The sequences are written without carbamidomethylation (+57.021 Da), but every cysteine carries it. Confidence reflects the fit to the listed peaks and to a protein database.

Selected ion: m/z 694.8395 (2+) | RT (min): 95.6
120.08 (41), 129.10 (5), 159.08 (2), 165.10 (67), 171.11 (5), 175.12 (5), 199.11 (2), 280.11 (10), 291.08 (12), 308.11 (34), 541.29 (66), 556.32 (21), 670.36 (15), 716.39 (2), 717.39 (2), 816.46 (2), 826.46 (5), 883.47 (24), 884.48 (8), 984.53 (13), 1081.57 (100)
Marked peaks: [(120.08, "immonium F"), (159.08, "internal TG"), (171.11, "internal PT-28"), (175.12, "y1"), (199.11, "internal PT"), (280.11, "a2"), (308.11, "b2"), (541.29, "y11(2+)"), (556.32, "y5"), (670.36, "y6"), (826.46, "y8"), (883.47, "y9"), (984.53, "y10"), (1081.57, "y11")]
Assignment: FCPTGGVNPANVR (confidence 99%)
Elemental formula: C59H93N19O18S; Theoretical neutral mass: 1387.6667 Da; Bonds covered: 7 of 12; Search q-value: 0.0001; Precursor neutral mass: 1387.664 Da; Stretches of unproven order: F1-C2, G6-V7, P9-V12

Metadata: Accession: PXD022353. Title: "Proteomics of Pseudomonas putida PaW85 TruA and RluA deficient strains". Sample origin: Pseudomonas putida KT2440. Conditions of this sample: strain: PaW85 (KT2440 isogenic); material: whole cells; genotype: truA deletion; medium: M9 glucose + casamino acids; time: mid-log phase. The proteins had been digested by trypsin. The instrument was LTQ Orbitrap XL.